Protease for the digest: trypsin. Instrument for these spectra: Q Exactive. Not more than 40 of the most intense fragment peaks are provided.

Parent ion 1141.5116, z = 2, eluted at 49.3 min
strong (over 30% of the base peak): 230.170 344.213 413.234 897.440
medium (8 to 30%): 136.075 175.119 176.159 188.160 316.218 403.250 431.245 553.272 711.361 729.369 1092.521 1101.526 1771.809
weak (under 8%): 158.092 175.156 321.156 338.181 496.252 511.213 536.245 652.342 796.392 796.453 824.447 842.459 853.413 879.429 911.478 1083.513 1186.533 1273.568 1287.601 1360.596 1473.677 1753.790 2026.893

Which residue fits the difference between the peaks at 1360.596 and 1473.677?
Gap of 113.081 observed, consistent with residue mass 113.084 for leucine or isoleucine (L/I).

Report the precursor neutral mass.
First m/z − 1.00728, then × 2: 2281.009 Da.

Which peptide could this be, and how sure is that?
[TMT6plex]-NS[Phospho]PSNLSSSSDTGSVGGTYR
Confidence in the match: 90%
Could also be: [TMT6plex]-NSPS[Phospho]NLSSSSDTGSVGGTYR - 5%

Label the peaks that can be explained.
b2-H3PO4 413.23 | whole tag 230.17 | y9 897.44 | b1 344.21 | y1 175.12 | precursor-H3PO4++ 1092.52 | a1 316.22 | immonium Y 136.08 | y5 553.27 | b5-H3PO4 711.36 | y18 1771.81 | y14 1360.60 | b6-H3PO4 824.45 | y2-NH3 321.16 | y8 796.39 | y1-NH3 158.09 | y15 1473.68 | y2 338.18 | b2 511.21 | y13 1273.57 | y12 1186.53 | y18-H2O 1753.79 | b7-H3PO4 911.48 | y5-NH3 536.25 | y6 652.34 | b11-H3PO4 1287.60 | y9-H2O 879.43 | y4 496.25

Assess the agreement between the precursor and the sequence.
m/z calculated: 1141.5104. Resulting error: +1.0 ppm.

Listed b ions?
b1 and b2.

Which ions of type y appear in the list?
y1, y2, y4, y5, y6, y8, y9, y12, y13, y14, y15 and y18.